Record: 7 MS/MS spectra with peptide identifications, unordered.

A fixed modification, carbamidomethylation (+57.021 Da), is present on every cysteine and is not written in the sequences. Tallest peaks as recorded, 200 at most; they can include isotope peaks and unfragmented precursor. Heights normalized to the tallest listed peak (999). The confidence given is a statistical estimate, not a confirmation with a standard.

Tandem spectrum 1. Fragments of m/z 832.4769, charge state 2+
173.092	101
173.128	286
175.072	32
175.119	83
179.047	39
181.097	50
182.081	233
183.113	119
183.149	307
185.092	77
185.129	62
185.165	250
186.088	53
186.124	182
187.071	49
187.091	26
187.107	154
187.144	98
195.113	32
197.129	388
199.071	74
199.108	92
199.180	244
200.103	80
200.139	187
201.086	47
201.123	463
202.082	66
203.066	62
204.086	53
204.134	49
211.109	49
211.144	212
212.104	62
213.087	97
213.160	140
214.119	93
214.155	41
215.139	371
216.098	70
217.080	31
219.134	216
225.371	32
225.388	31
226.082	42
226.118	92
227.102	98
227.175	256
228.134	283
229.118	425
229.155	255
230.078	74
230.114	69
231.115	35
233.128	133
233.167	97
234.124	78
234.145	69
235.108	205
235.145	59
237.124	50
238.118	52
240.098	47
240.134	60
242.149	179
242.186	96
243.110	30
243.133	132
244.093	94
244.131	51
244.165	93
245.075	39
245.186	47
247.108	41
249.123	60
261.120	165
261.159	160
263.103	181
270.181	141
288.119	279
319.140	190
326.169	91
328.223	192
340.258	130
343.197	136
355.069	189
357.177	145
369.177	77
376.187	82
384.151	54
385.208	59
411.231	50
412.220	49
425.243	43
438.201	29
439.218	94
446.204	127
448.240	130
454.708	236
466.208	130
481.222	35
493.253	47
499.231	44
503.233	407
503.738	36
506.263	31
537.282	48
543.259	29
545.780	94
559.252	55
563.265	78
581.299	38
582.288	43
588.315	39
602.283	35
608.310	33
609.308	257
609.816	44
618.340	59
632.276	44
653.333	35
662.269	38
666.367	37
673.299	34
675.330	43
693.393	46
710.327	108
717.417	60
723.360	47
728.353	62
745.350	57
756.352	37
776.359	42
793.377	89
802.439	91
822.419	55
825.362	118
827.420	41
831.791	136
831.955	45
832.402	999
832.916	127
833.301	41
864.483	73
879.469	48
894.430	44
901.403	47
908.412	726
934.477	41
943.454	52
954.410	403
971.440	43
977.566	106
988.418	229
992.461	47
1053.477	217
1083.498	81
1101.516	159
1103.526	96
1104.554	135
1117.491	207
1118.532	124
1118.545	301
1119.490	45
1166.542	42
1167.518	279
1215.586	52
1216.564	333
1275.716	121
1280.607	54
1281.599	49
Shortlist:
#1 LFQGQILFVLVDSGK (highly likely)
Elemental formula: C79H126N18O21 | Matched intensity: 6% | Backbone bonds with an ion: 7 of 14 | Taxon: Mus musculus
Fragment ions: 186.124 (y2-H2O) | 187.107 (y2-NH3) | 204.134 (y2) | 233.167 (a2) | 261.159 (b2) | 618.340 (y6) | 693.393 (y13-H2O++) | 717.417 (y7) | 864.483 (y8) | 977.566 (y9) | 1275.716 (y12)

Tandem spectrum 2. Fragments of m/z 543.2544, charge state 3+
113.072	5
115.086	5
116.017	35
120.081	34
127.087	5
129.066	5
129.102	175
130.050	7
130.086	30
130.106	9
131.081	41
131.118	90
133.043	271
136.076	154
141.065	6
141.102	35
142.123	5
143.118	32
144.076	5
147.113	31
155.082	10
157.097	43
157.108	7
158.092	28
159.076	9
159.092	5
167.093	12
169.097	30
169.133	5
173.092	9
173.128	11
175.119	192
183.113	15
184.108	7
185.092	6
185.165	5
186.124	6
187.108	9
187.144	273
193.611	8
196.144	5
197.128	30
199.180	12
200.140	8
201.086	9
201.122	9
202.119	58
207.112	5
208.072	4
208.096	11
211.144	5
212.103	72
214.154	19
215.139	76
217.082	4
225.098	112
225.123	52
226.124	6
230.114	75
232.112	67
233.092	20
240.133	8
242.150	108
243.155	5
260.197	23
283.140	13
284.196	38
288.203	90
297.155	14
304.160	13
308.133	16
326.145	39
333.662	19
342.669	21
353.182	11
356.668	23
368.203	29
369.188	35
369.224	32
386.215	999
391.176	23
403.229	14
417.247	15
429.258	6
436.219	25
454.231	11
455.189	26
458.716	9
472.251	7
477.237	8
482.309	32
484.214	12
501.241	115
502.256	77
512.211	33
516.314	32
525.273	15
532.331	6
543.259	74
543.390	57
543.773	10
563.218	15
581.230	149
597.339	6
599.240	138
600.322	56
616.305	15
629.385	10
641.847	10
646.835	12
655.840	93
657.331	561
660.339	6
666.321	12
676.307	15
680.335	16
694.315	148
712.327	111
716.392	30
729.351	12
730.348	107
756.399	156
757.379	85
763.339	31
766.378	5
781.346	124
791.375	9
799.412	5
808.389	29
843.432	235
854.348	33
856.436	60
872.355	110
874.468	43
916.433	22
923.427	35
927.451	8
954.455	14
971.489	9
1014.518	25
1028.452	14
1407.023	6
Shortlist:
#1 SHTEGSLCVGVDPNR (almost certain)
Elemental formula: C65H106N22O25S | Matched intensity: 53% | Backbone bonds with an ion: 12 of 14 | Taxon: Mus musculus
Fragment ions: 129.102 (int(VG-CO)) | 130.106 (int(VG-CO) 13C) | 133.043 (imm(C(cam))) | 157.097 (int(VG)) | 157.108 (y1-H2O) | 158.092 (y1-NH3) | 173.128 (int(SL-CO)) | 175.119 (y1) | 183.113 (int(SL-H2O)) | 184.108 (int(PN-CO)) | 193.611 (y3++) | 201.122 (int(SL)) | 212.103 (int(PN)) | 225.098 (b2) | 308.133 (b3-H2O) | 326.145 (b3) | 356.668 (b7++) | 368.203 (y3-H2O) | 369.188 (y3-NH3) | 386.215 (y3) | 455.189 (b4) | 458.716 (y8++) | 484.214 (y4-NH3) | 501.241 (y4) | 512.211 (b5) | 581.230 (b6-H2O) | 599.240 (b6) | 657.331 (y6) | 694.315 (b7-H2O) | 712.327 (b7) | 756.399 (y7) | 854.348 (b8-H2O) | 872.355 (b8) | 916.433 (y8) | 1028.452 (b10)

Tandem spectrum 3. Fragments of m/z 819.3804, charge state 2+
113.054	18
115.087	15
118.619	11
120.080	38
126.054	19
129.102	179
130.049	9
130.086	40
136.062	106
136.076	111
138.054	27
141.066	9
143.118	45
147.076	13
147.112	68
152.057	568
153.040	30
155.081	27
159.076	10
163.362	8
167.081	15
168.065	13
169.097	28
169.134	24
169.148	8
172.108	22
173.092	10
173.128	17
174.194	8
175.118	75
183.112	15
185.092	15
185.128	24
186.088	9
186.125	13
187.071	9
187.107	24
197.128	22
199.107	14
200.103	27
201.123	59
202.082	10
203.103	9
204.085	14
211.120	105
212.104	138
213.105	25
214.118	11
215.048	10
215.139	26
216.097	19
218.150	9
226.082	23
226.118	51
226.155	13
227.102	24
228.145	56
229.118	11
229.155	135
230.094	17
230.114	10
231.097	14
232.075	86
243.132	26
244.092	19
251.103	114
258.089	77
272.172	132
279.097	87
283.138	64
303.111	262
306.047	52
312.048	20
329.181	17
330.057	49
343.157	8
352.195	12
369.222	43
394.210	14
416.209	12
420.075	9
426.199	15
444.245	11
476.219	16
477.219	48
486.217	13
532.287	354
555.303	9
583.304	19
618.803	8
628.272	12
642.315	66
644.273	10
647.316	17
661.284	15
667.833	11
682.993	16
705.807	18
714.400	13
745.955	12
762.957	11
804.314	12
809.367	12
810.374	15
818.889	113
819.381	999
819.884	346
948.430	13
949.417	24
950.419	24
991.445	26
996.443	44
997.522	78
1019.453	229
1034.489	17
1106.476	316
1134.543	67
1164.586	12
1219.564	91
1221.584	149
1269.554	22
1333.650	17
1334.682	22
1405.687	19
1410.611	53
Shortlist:
#1 ARPTTDSFDDYPPR (almost certain)
Elemental formula: C71H104N20O25 | Matched intensity: 40% | Backbone bonds with an ion: 7 of 13 | Taxon: Mus musculus
Fragment ions: 120.080 (imm(F)) | 136.076 (imm(Y)) | 175.118 (y1) | 211.120 (b2-NH3) | 228.145 (b2) | 272.172 (y2) | 352.195 (y3-NH3) | 369.222 (y3) | 532.287 (y4) | 642.315 (b6) | 647.316 (y5) | 705.807 (y12++) | 810.374 (parent-H2O++) | 819.381 (parent++) | 819.884 (parent++ 13C) | 991.445 (b9) | 996.443 (y8) | 1106.476 (b10) | 1269.554 (b11) | 1410.611 (y12)

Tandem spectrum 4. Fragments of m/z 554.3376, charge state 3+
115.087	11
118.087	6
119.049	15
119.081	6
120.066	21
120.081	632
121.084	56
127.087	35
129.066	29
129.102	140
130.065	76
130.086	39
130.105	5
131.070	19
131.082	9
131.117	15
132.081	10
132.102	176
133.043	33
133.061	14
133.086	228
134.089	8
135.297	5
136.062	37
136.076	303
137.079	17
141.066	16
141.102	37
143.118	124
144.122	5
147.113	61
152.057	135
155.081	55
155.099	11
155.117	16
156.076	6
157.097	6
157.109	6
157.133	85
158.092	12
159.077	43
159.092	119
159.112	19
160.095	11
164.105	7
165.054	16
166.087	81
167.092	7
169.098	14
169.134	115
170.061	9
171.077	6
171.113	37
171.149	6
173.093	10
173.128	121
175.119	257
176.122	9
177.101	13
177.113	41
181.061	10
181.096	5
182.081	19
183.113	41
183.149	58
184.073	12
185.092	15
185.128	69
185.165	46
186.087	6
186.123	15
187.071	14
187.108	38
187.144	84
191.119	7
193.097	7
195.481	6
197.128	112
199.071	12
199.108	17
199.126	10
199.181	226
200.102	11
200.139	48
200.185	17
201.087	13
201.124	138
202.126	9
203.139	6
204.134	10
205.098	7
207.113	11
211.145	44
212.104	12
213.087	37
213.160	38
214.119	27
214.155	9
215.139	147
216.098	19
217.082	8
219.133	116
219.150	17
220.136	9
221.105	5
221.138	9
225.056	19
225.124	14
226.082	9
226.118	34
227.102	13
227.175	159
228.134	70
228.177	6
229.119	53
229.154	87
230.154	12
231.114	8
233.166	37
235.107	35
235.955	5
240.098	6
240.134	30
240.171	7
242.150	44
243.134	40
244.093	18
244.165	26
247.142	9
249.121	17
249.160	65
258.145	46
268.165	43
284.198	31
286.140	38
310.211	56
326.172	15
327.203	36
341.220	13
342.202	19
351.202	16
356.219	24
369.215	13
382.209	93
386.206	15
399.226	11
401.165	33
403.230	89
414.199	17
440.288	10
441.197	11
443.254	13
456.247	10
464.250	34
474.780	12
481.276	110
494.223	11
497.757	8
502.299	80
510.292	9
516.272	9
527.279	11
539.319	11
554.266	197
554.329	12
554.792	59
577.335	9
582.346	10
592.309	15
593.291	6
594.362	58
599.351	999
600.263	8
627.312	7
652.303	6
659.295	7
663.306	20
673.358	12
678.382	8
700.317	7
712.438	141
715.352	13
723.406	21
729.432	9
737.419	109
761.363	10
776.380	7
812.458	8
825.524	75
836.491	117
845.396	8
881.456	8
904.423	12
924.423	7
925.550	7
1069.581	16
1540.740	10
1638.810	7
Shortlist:
#1 ILEPGLNVLIPVLDR (almost certain)
Elemental formula: C77H133N19O21 | Matched intensity: 31% | Backbone bonds with an ion: 10 of 14 | Taxon: Mus musculus
Fragment ions: 157.109 (y1-H2O) | 158.092 (y1-NH3) | 175.119 (y1) | 176.122 (y1 13C) | 199.181 (a2) | 200.185 (a2 13C) | 227.175 (b2) | 228.177 (b2 13C) | 268.165 (int(PGL)) | 310.211 (int(IPV)) | 327.203 (int(LNV)) | 356.219 (b3) | 382.209 (int(PGLN)) | 386.206 (y3-NH3) | 403.230 (y3) | 440.288 (int(LNVL)) | 481.276 (int(PGLNV)) | 502.299 (y4) | 510.292 (b5) | 594.362 (int(PGLNVL)) | 599.351 (y5) | 712.438 (y6) | 737.419 (b7) | 825.524 (y7) | 836.491 (b8)

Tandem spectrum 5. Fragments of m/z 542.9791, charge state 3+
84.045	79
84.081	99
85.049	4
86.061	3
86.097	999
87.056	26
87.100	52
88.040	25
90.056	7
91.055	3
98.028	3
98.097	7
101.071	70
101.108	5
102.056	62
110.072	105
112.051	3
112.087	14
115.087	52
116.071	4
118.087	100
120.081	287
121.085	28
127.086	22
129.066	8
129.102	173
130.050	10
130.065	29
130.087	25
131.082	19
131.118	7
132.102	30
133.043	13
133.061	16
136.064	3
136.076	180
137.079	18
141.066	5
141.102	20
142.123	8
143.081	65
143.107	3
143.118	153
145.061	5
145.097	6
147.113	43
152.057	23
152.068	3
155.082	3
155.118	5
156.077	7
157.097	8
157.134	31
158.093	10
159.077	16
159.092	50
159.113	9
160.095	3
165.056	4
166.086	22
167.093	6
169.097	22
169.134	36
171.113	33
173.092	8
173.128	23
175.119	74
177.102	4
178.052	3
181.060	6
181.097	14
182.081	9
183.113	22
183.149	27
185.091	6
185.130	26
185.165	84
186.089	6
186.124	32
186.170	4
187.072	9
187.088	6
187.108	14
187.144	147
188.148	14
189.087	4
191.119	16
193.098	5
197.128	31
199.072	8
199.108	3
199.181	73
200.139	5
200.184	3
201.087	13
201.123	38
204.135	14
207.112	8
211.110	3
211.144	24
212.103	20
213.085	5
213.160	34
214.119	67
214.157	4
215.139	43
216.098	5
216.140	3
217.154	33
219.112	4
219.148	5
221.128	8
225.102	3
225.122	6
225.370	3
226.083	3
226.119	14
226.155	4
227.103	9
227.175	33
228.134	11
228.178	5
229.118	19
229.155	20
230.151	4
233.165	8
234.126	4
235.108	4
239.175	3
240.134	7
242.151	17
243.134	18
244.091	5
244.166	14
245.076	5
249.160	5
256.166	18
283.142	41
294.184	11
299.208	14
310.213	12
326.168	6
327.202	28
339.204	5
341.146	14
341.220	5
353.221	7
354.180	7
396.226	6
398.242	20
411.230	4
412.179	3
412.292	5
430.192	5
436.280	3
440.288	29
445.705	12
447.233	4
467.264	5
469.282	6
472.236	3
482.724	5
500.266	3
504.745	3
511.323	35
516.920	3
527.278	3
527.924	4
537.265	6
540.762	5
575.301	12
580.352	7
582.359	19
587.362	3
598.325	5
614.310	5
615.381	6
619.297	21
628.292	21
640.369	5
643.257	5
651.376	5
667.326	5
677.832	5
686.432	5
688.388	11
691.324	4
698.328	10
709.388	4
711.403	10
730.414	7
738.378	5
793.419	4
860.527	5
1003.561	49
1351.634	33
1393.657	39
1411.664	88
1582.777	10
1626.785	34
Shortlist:
#1 NLLGLALGRLEGGSTR (highly likely)
Elemental formula: C69H123N23O22 | Matched intensity: 28% | Backbone bonds with an ion: 6 of 15 | Taxon: Mus musculus
Fragment ions: 84.045 (imm(E-H2O)) | 85.049 (imm(E-H2O) 13C) | 86.097 (imm(L/I)) | 87.056 (a1) | 87.100 (imm(L/I) 13C) | 102.056 (imm(E)) | 112.087 (imm(R-NH3)) | 158.093 (y1-NH3) | 175.119 (y1) | 200.139 (a2) | 211.110 (b2-NH3) | 226.083 (int(EGG-H2O)) | 228.134 (b2) | 242.151 (int(GLA)) | 244.091 (int(EGG)) | 341.220 (b3) | 398.242 (b4) | 511.323 (b5) | 582.359 (b6)

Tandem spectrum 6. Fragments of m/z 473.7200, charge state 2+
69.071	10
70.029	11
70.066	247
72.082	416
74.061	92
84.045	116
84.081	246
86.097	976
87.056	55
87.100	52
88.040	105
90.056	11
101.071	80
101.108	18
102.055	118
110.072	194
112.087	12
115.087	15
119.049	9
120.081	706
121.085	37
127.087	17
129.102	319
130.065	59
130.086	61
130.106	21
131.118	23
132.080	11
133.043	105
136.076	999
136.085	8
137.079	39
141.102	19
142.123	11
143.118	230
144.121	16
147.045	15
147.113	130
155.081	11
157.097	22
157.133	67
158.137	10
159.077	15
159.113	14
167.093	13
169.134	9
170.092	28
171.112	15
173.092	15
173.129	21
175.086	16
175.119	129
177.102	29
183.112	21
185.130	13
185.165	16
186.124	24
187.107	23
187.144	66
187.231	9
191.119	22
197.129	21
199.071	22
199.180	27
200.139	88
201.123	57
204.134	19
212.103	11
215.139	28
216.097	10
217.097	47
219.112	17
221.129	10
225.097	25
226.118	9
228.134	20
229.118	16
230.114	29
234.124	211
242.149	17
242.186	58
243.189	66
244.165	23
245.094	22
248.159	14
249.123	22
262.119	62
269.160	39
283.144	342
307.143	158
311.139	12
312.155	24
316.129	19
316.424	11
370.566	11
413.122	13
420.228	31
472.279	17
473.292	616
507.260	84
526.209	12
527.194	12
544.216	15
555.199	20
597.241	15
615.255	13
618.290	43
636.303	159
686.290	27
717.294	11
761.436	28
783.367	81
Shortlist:
#1 YFESLCK (almost certain)
Elemental formula: C43H63N9O13S | Matched intensity: 55% | Backbone bonds with an ion: 6 of 6 | Taxon: Mus musculus
Fragment ions: 84.045 (imm(E-H2O)) | 84.081 (imm(K-NH3)) | 86.097 (imm(L/I)) | 87.100 (imm(L/I) 13C) | 101.108 (imm(K)) | 102.055 (imm(E)) | 120.081 (imm(F)) | 121.085 (imm(F) 13C) | 129.102 (y1-H2O) | 130.086 (y1-NH3) | 130.106 (y1-H2O 13C) | 133.043 (imm(C(cam))) | 136.076 (imm(Y)) | 137.079 (imm(Y) 13C) | 147.113 (y1) | 173.129 (int(SL-CO)) | 183.112 (int(SL-H2O)) | 201.123 (int(SL)) | 283.144 (a2) | 307.143 (y2) | 311.139 (b2) | 420.228 (y3) | 507.260 (y4) | 618.290 (y5-H2O) | 636.303 (y5) | 783.367 (y6)

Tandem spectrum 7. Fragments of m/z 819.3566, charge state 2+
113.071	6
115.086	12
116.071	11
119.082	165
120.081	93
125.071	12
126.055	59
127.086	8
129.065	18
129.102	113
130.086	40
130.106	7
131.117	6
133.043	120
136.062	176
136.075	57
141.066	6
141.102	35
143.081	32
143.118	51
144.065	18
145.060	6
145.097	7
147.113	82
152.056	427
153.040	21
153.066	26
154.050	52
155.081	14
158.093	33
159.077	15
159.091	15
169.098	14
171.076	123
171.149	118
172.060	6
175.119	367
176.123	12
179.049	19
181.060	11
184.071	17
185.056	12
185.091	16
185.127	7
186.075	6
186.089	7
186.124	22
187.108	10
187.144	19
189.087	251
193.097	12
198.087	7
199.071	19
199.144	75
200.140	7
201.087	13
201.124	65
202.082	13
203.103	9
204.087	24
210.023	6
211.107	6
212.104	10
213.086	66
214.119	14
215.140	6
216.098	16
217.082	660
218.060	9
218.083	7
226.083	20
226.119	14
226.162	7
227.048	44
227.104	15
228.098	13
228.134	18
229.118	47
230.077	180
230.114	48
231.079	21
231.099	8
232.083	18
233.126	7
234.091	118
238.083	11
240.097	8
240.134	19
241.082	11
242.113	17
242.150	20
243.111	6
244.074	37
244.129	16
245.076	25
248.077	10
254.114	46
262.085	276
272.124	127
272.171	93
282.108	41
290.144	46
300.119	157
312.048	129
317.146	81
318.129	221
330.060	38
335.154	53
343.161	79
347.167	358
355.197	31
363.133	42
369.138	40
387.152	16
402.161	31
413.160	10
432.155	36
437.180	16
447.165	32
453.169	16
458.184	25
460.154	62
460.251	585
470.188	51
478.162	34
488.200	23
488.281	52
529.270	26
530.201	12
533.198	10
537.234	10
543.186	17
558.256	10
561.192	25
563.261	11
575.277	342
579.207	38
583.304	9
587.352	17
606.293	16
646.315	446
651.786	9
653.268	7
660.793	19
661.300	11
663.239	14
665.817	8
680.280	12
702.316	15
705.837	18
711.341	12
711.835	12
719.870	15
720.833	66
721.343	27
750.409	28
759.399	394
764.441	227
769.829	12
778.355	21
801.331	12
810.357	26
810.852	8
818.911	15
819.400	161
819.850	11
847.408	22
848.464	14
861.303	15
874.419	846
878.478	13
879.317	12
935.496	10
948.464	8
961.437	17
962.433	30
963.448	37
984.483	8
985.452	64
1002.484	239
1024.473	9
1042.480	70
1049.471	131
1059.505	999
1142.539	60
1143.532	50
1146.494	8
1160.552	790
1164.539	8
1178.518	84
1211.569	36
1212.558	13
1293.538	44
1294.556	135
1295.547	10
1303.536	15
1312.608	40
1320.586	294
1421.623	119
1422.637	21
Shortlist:
#1 SETCTGQDLADLGDR (almost certain)
Elemental formula: C63H104N20O29S | Matched intensity: 61% | Backbone bonds with an ion: 13 of 14 | Taxon: Mus musculus
Fragment ions: 133.043 (imm(C(cam))) | 141.066 (int(TG-H2O)) | 158.093 (y1-NH3) | 159.077 (int(TG)) | 175.119 (y1) | 176.123 (y1 13C) | 185.127 (int(LA)) | 186.089 (int(GQ)) | 189.087 (a2) | 199.071 (b2-H2O) | 201.124 (int(DL-CO)) | 203.103 (int(ET-CO)) | 213.086 (int(ET-H2O)) | 217.082 (b2) | 218.083 (b2 13C) | 229.118 (int(DL)) | 231.099 (int(ET)) | 234.091 (int(TC-CO)) | 244.074 (int(TC-H2O)) | 262.085 (int(TC)) | 290.144 (y2) | 300.119 (b3-H2O) | 318.129 (b3) | 347.167 (y3) | 363.133 (int(TCT)) | 402.161 (int(TGQD)) | 447.165 (int(CTGQ)) | 460.251 (y4) | 478.162 (b4) | 558.256 (y5-NH3) | 561.192 (b5-H2O) | 575.277 (y5) | 579.207 (b5) | 646.315 (y6) | 651.786 (y12-H2O++) | 660.793 (y12++) | 661.300 (y12++ 13C) | 702.316 (y13-H2O++) | 759.399 (y7) | 810.357 (parent-H2O++) | 810.852 (parent-H2O++ 13C) | 861.303 (b8-H2O) | 874.419 (y8) | 879.317 (b8) | 985.452 (y9-NH3) | 1002.484 (y9) | 1042.480 (y10-NH3) | 1059.505 (y10) | 1142.539 (y11-H2O) | 1160.552 (y11) | 1320.586 (y12) | 1421.623 (y13) | 1422.637 (y13 13C)

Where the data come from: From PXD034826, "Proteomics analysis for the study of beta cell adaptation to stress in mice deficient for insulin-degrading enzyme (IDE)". In terms of species, the sample is from Mus musculus. Enzyme used for proteolysis: trypsin. What were the spectra measured on? timsTOF. Fragment m/z values are singly charged equivalents where a charge could be assigned, and as recorded otherwise.